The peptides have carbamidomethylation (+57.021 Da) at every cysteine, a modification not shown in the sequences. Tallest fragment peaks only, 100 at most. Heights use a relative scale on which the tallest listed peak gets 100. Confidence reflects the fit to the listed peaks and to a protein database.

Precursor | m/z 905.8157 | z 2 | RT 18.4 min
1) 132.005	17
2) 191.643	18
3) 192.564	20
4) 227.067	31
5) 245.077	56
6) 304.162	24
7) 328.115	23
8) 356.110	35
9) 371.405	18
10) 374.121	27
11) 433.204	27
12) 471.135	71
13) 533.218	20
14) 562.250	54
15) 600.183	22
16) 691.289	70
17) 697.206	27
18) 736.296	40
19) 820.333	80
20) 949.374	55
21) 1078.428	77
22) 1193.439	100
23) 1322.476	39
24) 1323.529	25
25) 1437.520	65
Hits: {"EDEDEDEEEEEERE": "99%"}
Modified residues: none
Elemental formula: C68H99N17O41
Calculated mass: 1809.6184 Da
Bond coverage: 11 of 13
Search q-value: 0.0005
Measured neutral mass: 1809.617 Da
Specificity: one end was not made by the enzyme
Order not fixed by the main ion series: E1-D2, R13-E14
Peaks accounted for: 304.16 [y2 +RE], 433.20 [y3 +E], 562.25 [y4 +E], 691.29 [y5 +E], 820.33 [y6 +E], 949.37 [y7 +E], 1078.43 [y8 +E], 1193.44 [y9 +D], 1322.48 [y10 +E], 1437.52 [y11 +D], 245.08 [b2 +ED], 374.12 [b3 +E], 227.07 [b2-18], 356.11 [b3-18], 471.14 [b4-18], 600.18 [b5-18]

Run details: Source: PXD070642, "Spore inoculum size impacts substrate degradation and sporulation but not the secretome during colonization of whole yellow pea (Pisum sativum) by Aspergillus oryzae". Species in the dataset: Lathyrus oleraceus and Aspergillus oryzae RIB40. The study asks how spore inoculum size affects solid-state fermentation of whole yellow pea by Aspergillus oryzae, grown for 7 days. Aqueous extracts of colonized peas from different inoculum sizes were compared by secretome proteomics, alongside enzyme assays, colonization, biomass loss and sporulation. Conditions of this sample: material: aqueous extract of colonized pea; time: 7 days; medium: whole yellow pea (solid-state fermentation). Cleavage enzyme: trypsin. The instrument was Orbitrap Exploris 480.